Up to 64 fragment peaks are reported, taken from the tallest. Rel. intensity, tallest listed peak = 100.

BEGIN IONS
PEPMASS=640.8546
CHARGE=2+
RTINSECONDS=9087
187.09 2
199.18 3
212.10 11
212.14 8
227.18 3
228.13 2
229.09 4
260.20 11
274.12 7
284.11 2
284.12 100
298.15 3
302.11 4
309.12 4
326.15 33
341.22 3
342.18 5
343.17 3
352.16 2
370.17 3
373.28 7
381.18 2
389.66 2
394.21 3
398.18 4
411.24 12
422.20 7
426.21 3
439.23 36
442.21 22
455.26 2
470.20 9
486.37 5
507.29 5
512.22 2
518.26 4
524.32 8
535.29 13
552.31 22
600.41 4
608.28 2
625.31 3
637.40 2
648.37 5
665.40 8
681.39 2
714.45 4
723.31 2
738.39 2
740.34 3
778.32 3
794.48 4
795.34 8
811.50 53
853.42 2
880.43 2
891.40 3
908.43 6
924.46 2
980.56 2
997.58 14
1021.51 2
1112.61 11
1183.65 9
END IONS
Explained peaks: 199.18 is int. LL-CO, 212.10 is int. PN, 227.18 is int. LL, 228.13 is int. NL, 229.09 is int. NN, 260.20 is y(2), 274.12 is int. DW-CO, 284.12 is b(3), 302.11 is int. DW, 326.15 is int. PNN, 341.22 is int. NLL, 342.18 is int. NNL, 373.28 is y(3), 439.23 is int. PNNL, 442.21 is a(4), 455.26 is int. NNLL, 470.20 is b(4), 486.37 is y(4), 512.22 is int. WPNN, 552.31 is int. PNNLL, 600.41 is y(5), 665.40 is int. PNNLLI, 714.45 is y(6), 778.32 is b(7)-NH3, 794.48 is y(7)-NH3, 795.34 is b(7), 811.50 is y(7), 880.43 is a(8), 891.40 is b(8)-NH3, 908.43 is b(8), 980.56 is y(8)-NH3, 997.58 is y(8), 1021.51 is b(9), 1112.61 is y(9), 1183.65 is y(10)
Shortlist:
1. PADWPNNLLIK | 99%
Modified residues: none
Molecular formula: C60H93N15O16
Monoisotopic mass: 1279.6925 Da
Precursor error: +1.7 ppm
Cleavages seen: 9 of 10
From protein: Peroxiredoxin (CT1747, Q8KBN8)
Protein's organism: Chlorobaculum tepidum
Observed mass: 1279.695 Da
Peptide ends: one end was not made by the enzyme

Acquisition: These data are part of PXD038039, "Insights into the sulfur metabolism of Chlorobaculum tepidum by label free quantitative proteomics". The origin of the sample is Chlorobaculum tepidum TLS. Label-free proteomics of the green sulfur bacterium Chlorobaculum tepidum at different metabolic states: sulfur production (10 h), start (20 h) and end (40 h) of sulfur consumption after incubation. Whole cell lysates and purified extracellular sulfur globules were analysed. Sample conditions: material: whole cell lysate; time: 40 hours post incubation. For digestion, trypsin was used. The method of fragmentation was HCD.